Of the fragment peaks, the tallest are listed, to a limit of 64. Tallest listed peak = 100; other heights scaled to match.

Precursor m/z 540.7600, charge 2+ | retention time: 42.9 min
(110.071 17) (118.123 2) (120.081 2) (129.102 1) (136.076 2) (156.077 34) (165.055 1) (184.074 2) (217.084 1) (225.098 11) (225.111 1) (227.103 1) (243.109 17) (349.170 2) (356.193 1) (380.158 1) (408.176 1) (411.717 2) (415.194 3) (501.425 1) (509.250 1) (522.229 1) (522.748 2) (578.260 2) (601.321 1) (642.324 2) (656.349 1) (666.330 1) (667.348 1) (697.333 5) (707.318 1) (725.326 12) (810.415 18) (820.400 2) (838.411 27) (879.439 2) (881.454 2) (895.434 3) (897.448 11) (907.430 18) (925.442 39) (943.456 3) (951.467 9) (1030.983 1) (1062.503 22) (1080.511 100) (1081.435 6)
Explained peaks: immonium H at 110.07; immonium F at 120.08; immonium Y at 136.08; y1 at 156.08; y2-H2O at 225.10; y2 at 243.11; y3 at 356.19; y6^2+ at 411.72; b3 at 415.19; b4 at 578.26; y5 at 666.33; a5 at 697.33; b5-H2O at 707.32; b5 at 725.33; a6 at 810.42; b6-H2O at 820.40; b6 at 838.41; a7 at 897.45; b7-H2O at 907.43; b7 at 925.44; y7 at 951.47; p at 1080.51
Ranked matches:
1) EERYFISH - 0.99
Modified residues: none
Formula: C49H69N13O15
Theoretical neutral mass: 1079.5036 Da
Bonds covered: 7 of 7
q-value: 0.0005
Neutral mass: 1079.505 Da

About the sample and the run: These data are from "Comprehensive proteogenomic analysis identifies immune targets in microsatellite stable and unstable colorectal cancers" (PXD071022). organism=Homo sapiens. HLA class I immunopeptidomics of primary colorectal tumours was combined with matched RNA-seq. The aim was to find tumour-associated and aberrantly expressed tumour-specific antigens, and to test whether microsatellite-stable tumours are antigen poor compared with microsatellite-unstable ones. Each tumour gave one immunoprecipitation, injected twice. Recorded for this sample: material: primary tumor tissue (rectum); clinical group: rectum adenocarcinoma; extract: HLA class I peptides (W6/32 immunoprecipitation). Proteolytic digestion was not part of the sample preparation. Mass spectrometer: Orbitrap Ascend.